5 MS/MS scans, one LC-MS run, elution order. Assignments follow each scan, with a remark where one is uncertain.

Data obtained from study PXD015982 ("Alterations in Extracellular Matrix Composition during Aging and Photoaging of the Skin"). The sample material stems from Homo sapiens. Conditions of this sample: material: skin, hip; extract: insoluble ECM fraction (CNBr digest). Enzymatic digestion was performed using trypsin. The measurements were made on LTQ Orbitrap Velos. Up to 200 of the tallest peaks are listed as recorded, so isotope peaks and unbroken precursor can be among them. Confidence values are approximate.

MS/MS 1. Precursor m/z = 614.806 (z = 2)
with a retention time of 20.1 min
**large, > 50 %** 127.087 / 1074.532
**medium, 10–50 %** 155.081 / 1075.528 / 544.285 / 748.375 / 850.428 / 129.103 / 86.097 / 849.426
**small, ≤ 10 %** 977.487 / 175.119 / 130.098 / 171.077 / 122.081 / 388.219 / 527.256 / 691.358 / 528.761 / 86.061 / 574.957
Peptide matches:
  GPPGATGFPGSAGR, probability 99%
Peak assignments: 175.119 [y1] | 544.285 [y6] | 691.358 [y7] | 748.375 [y8] | 849.426 [y9] | 977.487 [y11] | 1074.532 [y12] | 155.081 [b2] | 527.256 [y6-NH3] | 528.761 [y12-H2O^2+] | 127.087 [a2] | 1075.528 [y12 M+1]

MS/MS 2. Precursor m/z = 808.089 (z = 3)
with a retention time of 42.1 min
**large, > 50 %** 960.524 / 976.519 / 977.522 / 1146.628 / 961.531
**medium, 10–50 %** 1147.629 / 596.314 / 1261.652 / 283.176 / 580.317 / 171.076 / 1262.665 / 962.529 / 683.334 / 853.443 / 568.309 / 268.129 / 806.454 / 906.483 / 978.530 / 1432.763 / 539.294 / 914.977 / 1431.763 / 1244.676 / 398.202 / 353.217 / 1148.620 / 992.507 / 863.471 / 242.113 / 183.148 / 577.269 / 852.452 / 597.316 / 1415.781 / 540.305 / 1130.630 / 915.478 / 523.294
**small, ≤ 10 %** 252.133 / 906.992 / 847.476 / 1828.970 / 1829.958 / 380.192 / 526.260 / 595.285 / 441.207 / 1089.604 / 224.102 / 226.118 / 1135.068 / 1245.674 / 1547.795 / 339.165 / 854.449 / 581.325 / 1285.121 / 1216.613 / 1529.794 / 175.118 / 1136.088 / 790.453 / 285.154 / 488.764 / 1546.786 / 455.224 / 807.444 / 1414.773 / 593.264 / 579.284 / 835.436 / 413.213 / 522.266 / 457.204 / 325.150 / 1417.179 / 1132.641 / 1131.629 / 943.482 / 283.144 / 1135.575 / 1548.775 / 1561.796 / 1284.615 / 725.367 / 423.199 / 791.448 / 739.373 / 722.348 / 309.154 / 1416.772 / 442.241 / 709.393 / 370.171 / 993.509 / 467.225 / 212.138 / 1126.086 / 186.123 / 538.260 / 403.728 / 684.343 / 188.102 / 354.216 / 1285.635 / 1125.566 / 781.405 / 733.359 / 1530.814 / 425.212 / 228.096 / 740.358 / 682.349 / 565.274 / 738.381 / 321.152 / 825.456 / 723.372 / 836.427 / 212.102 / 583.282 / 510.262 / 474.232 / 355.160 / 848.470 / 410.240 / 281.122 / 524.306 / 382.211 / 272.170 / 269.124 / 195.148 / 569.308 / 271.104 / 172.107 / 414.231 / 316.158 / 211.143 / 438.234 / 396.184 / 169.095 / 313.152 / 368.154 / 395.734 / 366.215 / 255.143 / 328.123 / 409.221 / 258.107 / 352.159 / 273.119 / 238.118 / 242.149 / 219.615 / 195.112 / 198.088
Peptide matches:
  GPPGSAGAP[Oxidation]GKDGLNGLPGPIGPP[Oxidation]GPR, probability 40%
  GP[Oxidation]PGSAGAPGKDGLNGLPGPIGPP[Oxidation]GPR, probability 10%
  GPP[Oxidation]GSAGAPGKDGLNGLPGPIGPP[Oxidation]GPR, probability 5%
Too few site-determining ions to place the modification firmly.
Peak assignments (best match): 175.118 [y1] | 272.170 [y2] | 442.241 [y4] | 539.294 [y5] | 596.314 [y6] | 709.393 [y7] | 806.454 [y8] | 403.728 [y8^2+] | 863.471 [y9] | 960.524 [y10] | 1130.630 [y12] | 1244.676 [y13] | 1414.773 [y15] | 1529.794 [y16] | 252.133 [b3] | 309.154 [b4] | 396.184 [b5] | 467.225 [b6] | 595.285 [b8] | 255.143 [y2-NH3] | 425.212 [y4-NH3] | 522.266 [y5-NH3] | 579.284 [y6-NH3] | 1126.086 [y25-NH3^2+] | 577.269 [b8-H2O] | 224.102 [int PGS-H2O] | 242.113 [int PGS] | 268.129 [int GPP[Oxidation]] | 273.119 [int GSAG] | 285.154 [int GLN] | 313.152 [int PGSA] | 325.150 [int GPP[Oxidation]G] | 339.165 [int PPGS] | 370.171 [int PGSAG] | 382.211 [int NGLP] | 414.231 [int KDGL] | 441.207 [int PGSAGA] | 597.316 [y6 M+1] | 961.531 [y10 M+1] | 962.529 [y10 M+2] | 1131.629 [y12 M+1] | 1132.641 [y12 M+2] | 1245.674 [y13 M+1]

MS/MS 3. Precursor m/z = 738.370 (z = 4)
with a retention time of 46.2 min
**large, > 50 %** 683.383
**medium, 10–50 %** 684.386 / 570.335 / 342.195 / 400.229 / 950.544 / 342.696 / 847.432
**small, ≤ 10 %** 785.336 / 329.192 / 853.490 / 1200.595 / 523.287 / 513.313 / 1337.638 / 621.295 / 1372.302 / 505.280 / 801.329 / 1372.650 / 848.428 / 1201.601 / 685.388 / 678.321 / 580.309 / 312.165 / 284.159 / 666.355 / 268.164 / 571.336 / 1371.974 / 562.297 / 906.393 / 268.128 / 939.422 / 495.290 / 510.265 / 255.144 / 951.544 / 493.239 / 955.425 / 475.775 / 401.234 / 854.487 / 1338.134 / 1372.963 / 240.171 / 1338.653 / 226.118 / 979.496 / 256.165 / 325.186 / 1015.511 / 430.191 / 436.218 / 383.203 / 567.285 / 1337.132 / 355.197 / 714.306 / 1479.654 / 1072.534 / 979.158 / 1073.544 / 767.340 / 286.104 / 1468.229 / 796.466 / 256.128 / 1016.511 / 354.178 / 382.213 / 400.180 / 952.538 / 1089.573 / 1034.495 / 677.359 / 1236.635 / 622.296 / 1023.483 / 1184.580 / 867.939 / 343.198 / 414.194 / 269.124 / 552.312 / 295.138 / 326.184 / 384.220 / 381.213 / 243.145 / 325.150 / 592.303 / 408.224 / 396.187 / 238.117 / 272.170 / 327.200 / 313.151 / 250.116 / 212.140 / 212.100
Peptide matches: none found

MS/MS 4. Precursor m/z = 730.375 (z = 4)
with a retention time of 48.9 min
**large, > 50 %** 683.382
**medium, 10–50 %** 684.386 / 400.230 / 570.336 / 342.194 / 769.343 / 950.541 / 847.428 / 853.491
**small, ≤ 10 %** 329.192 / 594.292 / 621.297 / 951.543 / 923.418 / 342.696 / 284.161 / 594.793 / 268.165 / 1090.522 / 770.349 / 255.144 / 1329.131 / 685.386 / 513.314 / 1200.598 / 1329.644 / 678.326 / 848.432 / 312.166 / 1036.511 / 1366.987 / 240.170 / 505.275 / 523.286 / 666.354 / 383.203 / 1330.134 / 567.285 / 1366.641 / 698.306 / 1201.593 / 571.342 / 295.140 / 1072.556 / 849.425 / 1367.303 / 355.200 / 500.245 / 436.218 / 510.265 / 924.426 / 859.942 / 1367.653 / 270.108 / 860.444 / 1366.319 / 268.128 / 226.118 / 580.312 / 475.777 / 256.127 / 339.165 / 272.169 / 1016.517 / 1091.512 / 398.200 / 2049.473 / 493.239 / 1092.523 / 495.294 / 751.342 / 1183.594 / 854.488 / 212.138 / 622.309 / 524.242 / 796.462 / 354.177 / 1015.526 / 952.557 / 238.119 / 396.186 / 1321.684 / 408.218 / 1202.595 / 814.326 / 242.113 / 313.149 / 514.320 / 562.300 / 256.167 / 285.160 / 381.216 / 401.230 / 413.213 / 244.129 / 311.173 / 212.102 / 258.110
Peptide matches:
  GPTGPIGPP[Oxidation]GPAGQPGDKGEGGAPGLP[Oxidation]GIAGPR, probability 70%
Peak assignments: 272.169 [y2] | 329.192 [y3] | 400.230 [y4] | 513.314 [y5] | 570.336 [y6] | 683.382 [y7] | 342.194 [y7^2+] | 796.462 [y8] | 853.491 [y9] | 950.541 [y10] | 475.777 [y10^2+] | 1321.684 [y15] | 859.942 [y19^2+] | 256.127 [b3] | 313.149 [b4] | 523.286 [b6] | 580.312 [b7] | 847.428 [b10] | 1015.526 [b12] | 1200.598 [b14] | 255.144 [y2-NH3] | 312.166 [y3-NH3] | 383.203 [y4-NH3] | 666.354 [y7-NH3] | 238.119 [b3-H2O] | 295.140 [b4-H2O] | 505.275 [b6-H2O] | 562.300 [b7-H2O] | 495.294 [a6] | 226.118 [int QP] | 244.129 [int DK] | 268.128 [int GPP[Oxidation]] | 268.165 [int GPI] | 270.108 [int PGD] | 284.161 [int GLP[Oxidation]] | 339.165 [int P[Oxidation]GPA] | 354.177 [int PAGQ] | 396.186 [int P[Oxidation]GPAG] | 398.200 [int PGDK] | 436.218 [int PP[Oxidation]GPA] | 493.239 [int PP[Oxidation]GPAG] | 524.242 [int P[Oxidation]GPAGQ] | 342.696 [y7^2+ M+1] | 401.230 [y4 M+1] | 514.320 [y5 M+1] | 571.342 [y6 M+1] | 684.386 [y7 M+1] | 685.386 [y7 M+2] | 848.432 [b10 M+1] | 854.488 [y9 M+1] | 860.444 [y19^2+ M+1] | 951.543 [y10 M+1] | 1201.593 [b14 M+1] | 1202.595 [b14 M+2]

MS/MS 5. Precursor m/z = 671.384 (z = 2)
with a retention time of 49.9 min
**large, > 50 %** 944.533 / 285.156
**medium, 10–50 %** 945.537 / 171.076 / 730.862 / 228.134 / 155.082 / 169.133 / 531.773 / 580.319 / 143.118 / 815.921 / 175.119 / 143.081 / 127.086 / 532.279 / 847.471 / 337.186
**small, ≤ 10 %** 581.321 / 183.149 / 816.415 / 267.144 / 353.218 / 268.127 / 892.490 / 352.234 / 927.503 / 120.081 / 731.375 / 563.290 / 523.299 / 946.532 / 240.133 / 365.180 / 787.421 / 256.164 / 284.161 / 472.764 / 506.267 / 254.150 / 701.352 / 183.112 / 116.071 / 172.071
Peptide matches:
  LNGLPGPIGPPGPR, probability 99%
Peak assignments: 175.119 [y1] | 523.299 [y5] | 580.319 [y6] | 847.471 [y9] | 944.533 [y10] | 472.764 [y10^2+] | 228.134 [b2] | 285.156 [b3] | 506.267 [y5-NH3] | 563.290 [y6-NH3] | 927.503 [y10-NH3] | 267.144 [b3-H2O] | 268.127 [b3-NH3] | 127.086 [int PG-CO] | 155.082 [int PG] | 172.071 [int NG] | 581.321 [y6 M+1] | 945.537 [y10 M+1] | 946.532 [y10 M+2]